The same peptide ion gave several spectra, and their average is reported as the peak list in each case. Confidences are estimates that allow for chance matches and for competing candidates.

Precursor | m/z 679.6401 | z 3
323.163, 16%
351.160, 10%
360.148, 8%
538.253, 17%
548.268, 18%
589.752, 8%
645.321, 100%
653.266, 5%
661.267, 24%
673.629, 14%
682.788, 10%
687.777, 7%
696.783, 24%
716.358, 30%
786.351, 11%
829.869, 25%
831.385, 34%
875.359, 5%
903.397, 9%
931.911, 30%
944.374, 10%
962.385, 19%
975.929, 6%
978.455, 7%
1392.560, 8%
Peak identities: 323.16 is y6++, 360.15 is PFD internal, 538.25 is y10++, 548.27 is y5+, 645.32 is y6+, 661.27 is b13++, 673.63 is precursor-H2O+++, 687.78 is b14-H2O++, 696.78 is b14++, 716.36 is y7+, 786.35 is y15++, 829.87 is y16++, 831.39 is y8+, 875.36 is b9+, 944.37 is b10-H2O+, 962.39 is b10+, 978.46 is y9+, 1392.56 is b14+
Match: SSGFSGQHSSPFDAPSQTGR (secure)
Modifications: none; Molecular formula: C85H125N27O32; Intensity explained: 83%; Order not fixed by the main ion series: S1-F4, G6-S9, S16-R20

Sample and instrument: The sample derives from Zea mays. Spectra were acquired by CID fragmentation.